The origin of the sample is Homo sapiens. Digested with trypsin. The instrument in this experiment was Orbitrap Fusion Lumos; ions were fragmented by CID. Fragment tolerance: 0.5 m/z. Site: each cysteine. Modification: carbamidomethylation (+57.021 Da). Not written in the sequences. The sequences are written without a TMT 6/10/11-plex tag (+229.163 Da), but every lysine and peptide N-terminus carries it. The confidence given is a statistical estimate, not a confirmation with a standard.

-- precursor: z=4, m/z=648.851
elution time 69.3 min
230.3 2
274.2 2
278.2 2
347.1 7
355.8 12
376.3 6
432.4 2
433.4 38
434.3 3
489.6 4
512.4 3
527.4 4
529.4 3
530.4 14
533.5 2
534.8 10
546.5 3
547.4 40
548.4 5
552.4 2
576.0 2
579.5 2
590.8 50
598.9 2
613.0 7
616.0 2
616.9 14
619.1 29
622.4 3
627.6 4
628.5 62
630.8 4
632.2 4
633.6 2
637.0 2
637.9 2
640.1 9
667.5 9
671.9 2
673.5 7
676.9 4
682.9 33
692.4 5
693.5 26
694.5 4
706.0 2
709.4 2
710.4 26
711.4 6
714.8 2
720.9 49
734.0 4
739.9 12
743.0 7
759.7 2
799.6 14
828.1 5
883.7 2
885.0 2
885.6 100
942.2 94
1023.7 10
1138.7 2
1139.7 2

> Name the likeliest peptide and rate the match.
{"HVDRPPPEEPTIGDIYNGK": 0.99}

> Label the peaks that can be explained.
{"y3^2+": 274.2, "y4^2+": 355.8, "y1": 376.3, "y2": 433.4, "y2 13C": 434.3, "y3-H2O": 529.4, "y3-NH3": 530.4, "y3": 547.4, "y3 13C": 548.4, "b14^3+": 590.8, "b15^3+": 628.5, "b16^3+": 682.9, "y4-NH3": 693.5, "y4-NH3 13C": 694.5, "y4": 710.4, "y4 13C": 711.4, "b17^3+": 720.9, "b18^3+": 739.9, "b12^2+": 799.6, "b13^2+": 828.1, "b14^2+": 885.6, "b15^2+": 942.2, "b16^2+": 1023.7}

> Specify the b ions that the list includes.
b12, b13, b14, b15, b16, b17 and b18.

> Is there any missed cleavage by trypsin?
Count: 0.

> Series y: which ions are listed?
y1, y2, y3 and y4.

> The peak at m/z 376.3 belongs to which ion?
m/z 376.3 = y1; the last residue (K), charge 1+.